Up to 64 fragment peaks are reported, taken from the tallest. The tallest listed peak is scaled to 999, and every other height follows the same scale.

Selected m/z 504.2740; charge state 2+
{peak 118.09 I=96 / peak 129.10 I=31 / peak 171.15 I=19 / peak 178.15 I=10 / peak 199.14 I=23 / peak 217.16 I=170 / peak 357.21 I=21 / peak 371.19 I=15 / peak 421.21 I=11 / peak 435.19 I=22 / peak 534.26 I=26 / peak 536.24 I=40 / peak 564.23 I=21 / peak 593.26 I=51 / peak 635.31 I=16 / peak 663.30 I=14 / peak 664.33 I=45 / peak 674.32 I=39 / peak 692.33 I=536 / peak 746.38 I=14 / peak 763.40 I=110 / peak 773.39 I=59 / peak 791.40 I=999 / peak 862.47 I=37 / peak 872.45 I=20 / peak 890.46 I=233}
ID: KEYDGVVVV
Conf.: very high, 99%
Competing matches: nothing close
PTMs: none | Elemental formula: C46H74N10O15 | Calculated mass: 1006.5335 Da | Explained intensity: 94% | Bond coverage: 6 of 8 | Protein match: NADH-ubiquinone oxidoreductase chain 6 (MT-ND6, P03923) | Protein positions: 107-115 | Order not fixed by the main ion series: K1-Y3
What each peak is: 118.09 = y1, 199.14 = y2-H2O, 217.16 = y2, 371.19 = internal-DGVV, 421.21 = b3, 435.19 = internal-YDGV, 536.24 = b4, 593.26 = b5, 664.33 = a6, 674.32 = b6-H2O, 692.33 = b6, 763.40 = a7, 773.39 = b7-H2O, 791.40 = b7, 862.47 = a8, 872.45 = b8-H2O, 890.46 = b8

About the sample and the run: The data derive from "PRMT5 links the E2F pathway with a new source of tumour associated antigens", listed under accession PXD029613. Taxonomy: Homo sapiens. Experimental condition: strain: HCT116; material: colon cancer cells. Enzyme: none (no digestion step). The mass spectrometer used for acquisition was Orbitrap Fusion Lumos.